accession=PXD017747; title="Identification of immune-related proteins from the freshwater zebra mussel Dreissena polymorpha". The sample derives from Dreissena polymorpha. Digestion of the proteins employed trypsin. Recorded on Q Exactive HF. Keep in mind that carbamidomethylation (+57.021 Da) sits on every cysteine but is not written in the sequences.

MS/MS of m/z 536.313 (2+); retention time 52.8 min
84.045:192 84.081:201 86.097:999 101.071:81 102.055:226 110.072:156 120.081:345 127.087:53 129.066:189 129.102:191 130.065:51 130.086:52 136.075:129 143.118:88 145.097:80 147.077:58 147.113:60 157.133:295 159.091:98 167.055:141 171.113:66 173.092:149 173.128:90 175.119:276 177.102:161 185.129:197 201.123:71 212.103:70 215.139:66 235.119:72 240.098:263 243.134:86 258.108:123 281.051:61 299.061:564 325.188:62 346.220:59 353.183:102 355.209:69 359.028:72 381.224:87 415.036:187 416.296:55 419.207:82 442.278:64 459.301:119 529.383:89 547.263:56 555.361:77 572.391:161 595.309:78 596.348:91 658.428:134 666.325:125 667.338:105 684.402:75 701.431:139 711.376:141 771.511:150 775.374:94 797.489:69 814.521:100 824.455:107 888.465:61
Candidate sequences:
1. EQLELLK(+43.01)R, 90%
Mods: carbamylation on K7
Chemical formula: C46H82N14O15
Matched intensity: 36%
Bonds covered: 6 of 7
Protein: Fibrinogen C-terminal domain-containing protein (DPMN_008971, A0A9D4RXT6)
Location: 59-66
Precursor neutral mass: 1070.611 Da
Labelled peaks:
imm. E-H2O: 84.05
imm. L/I: 86.10
imm. Q: 101.07
a(1): 102.06
y(1): 175.12
b(2)-H2O: 240.10
b(2): 258.11
y(2): 346.22
b(3)-H2O: 353.18
y(3)-NH3: 442.28
y(3): 459.30
y(4)-NH3: 555.36
y(4): 572.39
b(5)-H2O: 595.31
y(5)-NH3: 684.40
y(5): 701.43
y(6)-NH3: 797.49
y(6): 814.52